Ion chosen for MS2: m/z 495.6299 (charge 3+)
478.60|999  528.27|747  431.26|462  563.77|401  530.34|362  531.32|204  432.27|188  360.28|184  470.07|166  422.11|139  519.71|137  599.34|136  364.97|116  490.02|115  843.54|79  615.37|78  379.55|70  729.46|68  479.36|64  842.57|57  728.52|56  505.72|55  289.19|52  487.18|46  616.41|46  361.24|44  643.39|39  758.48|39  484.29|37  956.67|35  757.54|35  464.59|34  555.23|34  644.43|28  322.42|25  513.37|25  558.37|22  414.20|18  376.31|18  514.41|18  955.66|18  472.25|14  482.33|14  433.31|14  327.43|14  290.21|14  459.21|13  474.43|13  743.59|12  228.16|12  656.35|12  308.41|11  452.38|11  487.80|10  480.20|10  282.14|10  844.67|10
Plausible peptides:
1. (tmt)-AGSLGINLVAANR (very high)
Mods: a TMT 6/10/11-plex tag on the N-terminus
Monoisotopic mass: 1483.8674 Da
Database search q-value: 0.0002
Source protein: Transcriptional regulator ATRX (ATRX, P46100)
Position in protein: 2119-2131
Order not shown by the fragments: A1-L4, N12-R13
Fragment annotation:
478.60 → b8++
528.27 → b9++
431.26 → y4
563.77 → b10++
530.34 → y5
432.27 → y4 isotope
360.28 → y3
422.11 → b7++
599.34 → b11++
364.97 → b6++
490.02 → prec-H2O+++
615.37 → b5
379.55 → y7++
842.57 → b7
728.52 → b6
289.19 → y2
361.24 → y3 isotope
643.39 → y6
757.54 → y7
464.59 → y9++
322.42 → y6++
513.37 → y5-NH3
558.37 → b4

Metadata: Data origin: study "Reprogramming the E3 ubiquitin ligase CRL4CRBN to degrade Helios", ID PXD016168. Species of origin: Homo sapiens. Protease used: trypsin. Note that the data were acquired on Orbitrap Fusion Lumos with CID fragmentation. Fragment tolerance: 0.5 m/z.